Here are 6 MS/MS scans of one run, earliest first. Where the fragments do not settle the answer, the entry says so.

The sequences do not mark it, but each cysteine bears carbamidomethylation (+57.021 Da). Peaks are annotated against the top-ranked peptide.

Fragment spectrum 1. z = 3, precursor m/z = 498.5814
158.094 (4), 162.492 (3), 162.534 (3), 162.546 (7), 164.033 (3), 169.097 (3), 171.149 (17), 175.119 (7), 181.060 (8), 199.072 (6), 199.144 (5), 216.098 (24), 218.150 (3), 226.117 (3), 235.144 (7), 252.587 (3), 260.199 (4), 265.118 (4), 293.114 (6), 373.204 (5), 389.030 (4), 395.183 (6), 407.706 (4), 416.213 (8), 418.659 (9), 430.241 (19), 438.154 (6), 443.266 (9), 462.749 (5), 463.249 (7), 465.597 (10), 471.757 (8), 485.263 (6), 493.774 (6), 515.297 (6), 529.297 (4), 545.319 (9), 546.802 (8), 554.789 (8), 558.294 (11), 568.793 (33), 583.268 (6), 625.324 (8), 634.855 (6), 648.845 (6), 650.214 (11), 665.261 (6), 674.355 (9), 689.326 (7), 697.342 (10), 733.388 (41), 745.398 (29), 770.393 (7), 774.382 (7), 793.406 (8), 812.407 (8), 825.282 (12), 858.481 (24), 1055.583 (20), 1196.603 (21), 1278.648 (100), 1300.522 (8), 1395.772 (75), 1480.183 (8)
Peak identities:
y4: 545.319
y5 +E: 674.355
y6 +A: 745.398
y6^2+: 373.204
y7 +L: 858.481
y8^2+ +Q: 493.774
y9^2+ +E: 558.294
y10 +Y: 1278.648
b2 +SQ: 216.098
y8-NH3^2+: 485.263
b2-NH3: 199.072
Candidate peptides:
1) SQYEQLAEQNRK | 95%

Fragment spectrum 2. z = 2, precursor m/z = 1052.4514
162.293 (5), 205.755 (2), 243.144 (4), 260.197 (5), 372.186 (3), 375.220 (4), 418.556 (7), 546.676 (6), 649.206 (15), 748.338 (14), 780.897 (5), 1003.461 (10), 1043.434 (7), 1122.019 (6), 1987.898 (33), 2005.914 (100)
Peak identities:
y2 +IK: 260.197
y3 +D: 375.220
y6 +EDE: 748.338
b2 +NK: 243.144
b3 +E: 372.186
precursor-H3PO4^2+: 1003.461
precursor-H2O^2+: 1043.434
Candidate peptides:
1) NKES[+79.9663]TESANTTIEDEDIK | 20%
2) NKES[+79.9663]TESANTTIEDEDLK | 20%
3) NKESTES[+79.9663]ANTTIEDEDIK | 20%
4) NKESTESANT[+79.9663]TIEDEDIK | 10%

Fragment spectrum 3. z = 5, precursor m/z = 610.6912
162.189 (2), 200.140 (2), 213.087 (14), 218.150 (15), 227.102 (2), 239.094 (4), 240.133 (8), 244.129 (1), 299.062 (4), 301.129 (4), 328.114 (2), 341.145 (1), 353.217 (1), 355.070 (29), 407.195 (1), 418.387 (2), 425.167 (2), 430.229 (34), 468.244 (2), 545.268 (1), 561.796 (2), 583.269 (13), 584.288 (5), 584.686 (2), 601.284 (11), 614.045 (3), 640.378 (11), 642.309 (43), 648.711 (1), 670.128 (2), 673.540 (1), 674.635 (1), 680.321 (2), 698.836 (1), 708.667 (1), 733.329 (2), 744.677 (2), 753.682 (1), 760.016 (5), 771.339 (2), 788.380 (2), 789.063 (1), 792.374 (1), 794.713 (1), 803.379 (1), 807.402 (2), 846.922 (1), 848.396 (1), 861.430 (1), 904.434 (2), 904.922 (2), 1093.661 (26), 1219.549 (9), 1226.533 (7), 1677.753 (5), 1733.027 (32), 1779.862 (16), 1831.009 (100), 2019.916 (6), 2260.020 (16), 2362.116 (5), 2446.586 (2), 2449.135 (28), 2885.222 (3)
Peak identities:
y2 +AK: 218.150
y4 +PD: 430.229
y6 +PD: 642.309
y21: 2449.135
b5: 601.284
b20^3+: 803.379
y2-H2O: 200.140
b2-H2O: 240.133
b3-H2O: 353.217
b4-H2O: 468.244
b5-H2O: 583.269
b6-H2O: 680.321
int. DDP: 328.114
int. PEN: 341.145
int. PDPD: 425.167
Candidate peptides:
1) EKIDDPDDKKPEDWDKPENIPDPDAK | 60%

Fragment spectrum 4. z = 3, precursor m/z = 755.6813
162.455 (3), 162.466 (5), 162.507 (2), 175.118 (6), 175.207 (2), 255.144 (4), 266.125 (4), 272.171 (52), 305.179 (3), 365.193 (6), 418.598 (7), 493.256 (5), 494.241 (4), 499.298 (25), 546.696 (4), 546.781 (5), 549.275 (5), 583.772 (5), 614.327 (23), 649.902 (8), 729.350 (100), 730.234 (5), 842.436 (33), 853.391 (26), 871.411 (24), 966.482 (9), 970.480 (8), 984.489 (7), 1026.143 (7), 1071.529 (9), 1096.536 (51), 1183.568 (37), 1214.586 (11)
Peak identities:
y1 +R: 175.118
y2 +P: 272.171
y4 +NI: 499.298
y5 +D: 614.327
y6 +D: 729.350
y7 +I: 842.436
b3 +NLH: 365.193
b4 +Q: 493.256
b8: 871.411
b9 +L: 984.489
b10 +S: 1071.529
y2-NH3: 255.144
y10-H3PO4: 1096.536
y11-H3PO4: 1183.568
b8-H2O: 853.391
b9-H2O: 966.482
int. HQ: 266.125
Candidate peptides:
1) NLHQSGFSLSGS[+79.9663]QIDDNIPR | 98%

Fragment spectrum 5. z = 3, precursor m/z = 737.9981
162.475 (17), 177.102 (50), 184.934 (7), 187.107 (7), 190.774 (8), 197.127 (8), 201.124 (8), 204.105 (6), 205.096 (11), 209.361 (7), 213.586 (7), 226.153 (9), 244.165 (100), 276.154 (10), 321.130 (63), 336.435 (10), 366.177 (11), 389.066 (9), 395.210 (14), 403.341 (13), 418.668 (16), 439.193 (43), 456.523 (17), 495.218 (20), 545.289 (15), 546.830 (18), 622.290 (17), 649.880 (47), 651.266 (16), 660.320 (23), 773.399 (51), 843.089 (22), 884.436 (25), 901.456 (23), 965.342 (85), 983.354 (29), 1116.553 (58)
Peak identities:
y2 +PK: 244.165
y5 +DSV: 545.289
y6 +D: 660.320
y7 +I: 773.399
y8 +Q: 901.456
y11 +SGA: 1116.553
b3 +DLH: 366.177
b4 +E: 495.218
b8: 983.354
y2-H2O: 226.153
y8-NH3: 884.436
b6-H3PO4: 651.266
b8-H2O: 965.342
a2: 201.124
int. SV: 187.107
int. VP: 197.127
Candidate peptides:
1) DLHES[+79.9663]SFSLSGAQIDDSVPK | 50%
2) DLHESS[+79.9663]FSLSGAQIDDSVPK | 45%
Same sequence; the site is what is uncertain.

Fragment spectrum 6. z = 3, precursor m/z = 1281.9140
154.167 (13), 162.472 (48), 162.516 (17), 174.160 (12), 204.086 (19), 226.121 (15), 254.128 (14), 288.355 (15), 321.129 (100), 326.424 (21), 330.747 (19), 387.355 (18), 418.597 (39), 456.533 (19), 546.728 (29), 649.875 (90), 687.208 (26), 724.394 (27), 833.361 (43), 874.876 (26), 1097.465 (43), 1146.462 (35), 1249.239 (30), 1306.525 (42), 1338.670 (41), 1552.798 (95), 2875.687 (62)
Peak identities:
y7: 833.361
y11: 1306.525
y19^2+: 1146.462
b7: 724.394
b12: 1338.670
b14 +TL: 1552.798
y19-H3PO4^2+: 1097.465
precursor-H3PO4^3+: 1249.239
Candidate peptides:
1) TLTHSAICNLNITLPVYSKES[+79.9663]DSEQEPDEETSR | 35%
2) TLTHSAICNLNITLPVYS[+79.9663]KESDSEQEPDEETSR | 20%
Same sequence; the site is what is uncertain.

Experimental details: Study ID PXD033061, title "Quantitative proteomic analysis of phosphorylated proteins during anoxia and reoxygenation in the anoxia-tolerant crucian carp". This sample is of Carassius carassius origin. Brain tissue lysed, acetone-precipitated, reduced, alkylated and trypsin-digested; phosphopeptides enriched on TiO2; nano-LC C18 50 cm, 180 min gradient; Q Exactive data-dependent top-10 HCD, label-free quantitation. Experimental condition: material: brain; extract: phosphopeptides (TiO2 enrichment). Digestion enzyme: trypsin. Acquisition was done on Q Exactive.